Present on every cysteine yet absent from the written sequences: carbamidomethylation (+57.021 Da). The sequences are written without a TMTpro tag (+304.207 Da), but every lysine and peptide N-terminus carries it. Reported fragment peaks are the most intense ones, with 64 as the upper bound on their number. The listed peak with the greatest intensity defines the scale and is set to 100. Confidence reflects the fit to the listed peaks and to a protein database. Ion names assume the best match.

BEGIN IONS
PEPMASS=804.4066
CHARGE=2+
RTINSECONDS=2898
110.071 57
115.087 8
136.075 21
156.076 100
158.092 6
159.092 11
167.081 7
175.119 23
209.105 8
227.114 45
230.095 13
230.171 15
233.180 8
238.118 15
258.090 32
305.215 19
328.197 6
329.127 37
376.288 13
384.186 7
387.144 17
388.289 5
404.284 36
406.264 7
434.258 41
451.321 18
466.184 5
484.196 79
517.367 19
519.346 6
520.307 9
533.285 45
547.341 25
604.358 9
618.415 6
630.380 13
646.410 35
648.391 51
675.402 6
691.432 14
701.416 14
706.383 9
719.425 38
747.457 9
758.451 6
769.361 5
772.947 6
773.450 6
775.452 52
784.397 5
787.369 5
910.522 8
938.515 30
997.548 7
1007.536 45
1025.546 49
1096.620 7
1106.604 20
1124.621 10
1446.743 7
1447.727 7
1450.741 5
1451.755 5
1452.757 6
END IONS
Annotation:
- immonium H, 110.07
- immonium Y, 136.08
- y1, 156.08
- y2-H2O, 209.11
- y2, 227.11
- PC-CO internal, 230.10
- PC internal, 258.09
- cleaved tag, 305.22
- PCA internal, 329.13
- a1, 376.29
- y3, 387.14
- b1, 404.28
- y4-H2O, 466.18
- y4, 484.20
- b2, 517.37
- a3, 618.42
- b3, 646.41
- a4, 747.46
- b4, 775.45
- a5, 910.52
- b5, 938.52
- a6, 997.55
- b6-H2O, 1007.54
- b6, 1025.55
- a7, 1096.62
- b7-H2O, 1106.60
- b7, 1124.62
Interpretation: VLEEYSVPCAH (99%)
Modified residues: only the fixed ones
Theoretical neutral mass: 1606.7986 Da
Intensity explained: 62%
Cleavages seen: 10 of 10
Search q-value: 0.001

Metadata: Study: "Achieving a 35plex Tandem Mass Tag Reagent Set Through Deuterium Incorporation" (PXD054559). Organism of origin: Homo sapiens. Recorded for this sample: material: cells. The peptides result from digestion with trypsin. Peptide fragmentation: HCD.